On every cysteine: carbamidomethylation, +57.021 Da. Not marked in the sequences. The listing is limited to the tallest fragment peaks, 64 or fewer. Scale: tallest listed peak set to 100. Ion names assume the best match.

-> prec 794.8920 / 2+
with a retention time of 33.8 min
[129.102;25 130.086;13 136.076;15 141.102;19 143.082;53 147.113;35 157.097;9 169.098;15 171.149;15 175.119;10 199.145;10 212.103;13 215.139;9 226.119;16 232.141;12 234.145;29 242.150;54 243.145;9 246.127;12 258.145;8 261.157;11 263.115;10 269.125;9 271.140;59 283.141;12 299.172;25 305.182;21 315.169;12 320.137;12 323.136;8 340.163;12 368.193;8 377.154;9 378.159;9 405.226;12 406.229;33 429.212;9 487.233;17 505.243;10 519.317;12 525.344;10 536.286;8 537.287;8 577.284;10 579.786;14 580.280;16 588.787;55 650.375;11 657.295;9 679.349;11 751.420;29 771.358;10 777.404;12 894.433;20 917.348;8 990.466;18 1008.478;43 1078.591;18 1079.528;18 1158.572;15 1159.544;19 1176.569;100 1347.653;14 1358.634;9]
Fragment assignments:
- y1, 147.113
- y2, 234.145
- y3, 305.182
- y4, 406.229
- y5, 519.317
- y6, 679.349
- y8, 894.433
- y9, 1008.478
- y11, 1176.569
- y11^2, 588.787
- b1, 143.082
- b2, 242.150
- b3, 299.172
- y1-18, 129.102
- y1-17, 130.086
- y9-18, 990.466
- y11-17, 1159.544
- y11-18^2, 579.786
- y11-17^2, 580.280
- PA-28 internal, 141.102
- VG internal, 157.097
- PA internal, 169.098
- NP internal, 212.103
- LT internal, 215.139
- GNP internal, 269.125
- VGN internal, 271.140
- NPA internal, 283.141
- GNPA internal, 340.163
- VGNP internal, 368.193
Peptide candidates:
1. (+43.01)-VVGNPANTNCLTASK [0.99]
Modifications: carbamylation on the N-terminus | Precursor error: +1.2 ppm | Explained intensity: 65% | Protein: Malate dehydrogenase, cytoplasmic (MDH1, P40925) | Taxon: Homo sapiens | Stretches of unproven order: P5-A6, T8-N9

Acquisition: Species: Homo sapiens. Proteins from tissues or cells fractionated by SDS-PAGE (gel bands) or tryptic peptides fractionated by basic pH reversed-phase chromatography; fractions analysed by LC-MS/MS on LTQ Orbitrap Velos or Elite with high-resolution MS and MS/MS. Sample details: clinical group: histologically normal; time: adult; material: monocytes; extract: basic reversed-phase peptide fractionation; method: basic reversed-phase fractionation, LTQ Orbitrap Elite; fraction: 02. The method of fragmentation was HCD.